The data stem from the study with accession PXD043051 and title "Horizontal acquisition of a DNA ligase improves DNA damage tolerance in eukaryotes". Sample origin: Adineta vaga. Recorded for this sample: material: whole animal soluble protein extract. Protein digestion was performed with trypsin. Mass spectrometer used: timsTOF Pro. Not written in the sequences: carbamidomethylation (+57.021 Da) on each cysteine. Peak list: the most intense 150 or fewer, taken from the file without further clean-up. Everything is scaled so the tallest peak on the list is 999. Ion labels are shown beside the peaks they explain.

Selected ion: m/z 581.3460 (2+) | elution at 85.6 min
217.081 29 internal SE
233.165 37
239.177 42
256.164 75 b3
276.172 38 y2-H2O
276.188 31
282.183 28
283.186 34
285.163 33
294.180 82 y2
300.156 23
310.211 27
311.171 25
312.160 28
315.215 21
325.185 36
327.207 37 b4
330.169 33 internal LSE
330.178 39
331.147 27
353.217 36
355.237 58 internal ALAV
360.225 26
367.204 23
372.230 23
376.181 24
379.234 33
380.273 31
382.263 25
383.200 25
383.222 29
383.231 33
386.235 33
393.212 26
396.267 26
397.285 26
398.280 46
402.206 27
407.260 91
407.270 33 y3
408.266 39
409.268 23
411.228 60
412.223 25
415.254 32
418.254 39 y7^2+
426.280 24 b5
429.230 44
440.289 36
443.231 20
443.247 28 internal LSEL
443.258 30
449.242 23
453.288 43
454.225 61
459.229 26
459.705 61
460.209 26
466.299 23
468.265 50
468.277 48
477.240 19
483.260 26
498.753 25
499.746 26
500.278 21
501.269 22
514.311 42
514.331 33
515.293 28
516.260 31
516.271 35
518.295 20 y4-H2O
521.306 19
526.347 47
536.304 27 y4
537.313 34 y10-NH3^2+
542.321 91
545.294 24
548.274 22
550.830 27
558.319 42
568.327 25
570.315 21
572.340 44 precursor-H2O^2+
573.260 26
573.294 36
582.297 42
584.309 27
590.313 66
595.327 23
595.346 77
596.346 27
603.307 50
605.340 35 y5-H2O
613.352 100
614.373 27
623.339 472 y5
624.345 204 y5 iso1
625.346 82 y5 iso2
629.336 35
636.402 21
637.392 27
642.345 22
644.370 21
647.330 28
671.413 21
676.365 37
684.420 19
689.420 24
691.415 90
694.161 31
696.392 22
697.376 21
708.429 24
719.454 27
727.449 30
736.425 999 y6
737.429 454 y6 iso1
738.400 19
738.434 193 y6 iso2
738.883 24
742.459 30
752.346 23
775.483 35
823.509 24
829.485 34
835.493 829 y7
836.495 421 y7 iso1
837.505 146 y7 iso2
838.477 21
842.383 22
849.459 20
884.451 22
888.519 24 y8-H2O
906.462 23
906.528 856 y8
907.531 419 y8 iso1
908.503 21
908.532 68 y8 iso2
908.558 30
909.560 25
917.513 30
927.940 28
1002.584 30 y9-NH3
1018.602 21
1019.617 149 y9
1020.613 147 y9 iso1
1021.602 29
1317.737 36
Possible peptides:
* AALAVLSELFK (high)
Modifications: none; Calculated mass: 1160.6805 Da; Precursor mass error: -2.6 ppm; Explained intensity: 62%; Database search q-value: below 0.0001; Residues the ladder does not order: F10-K11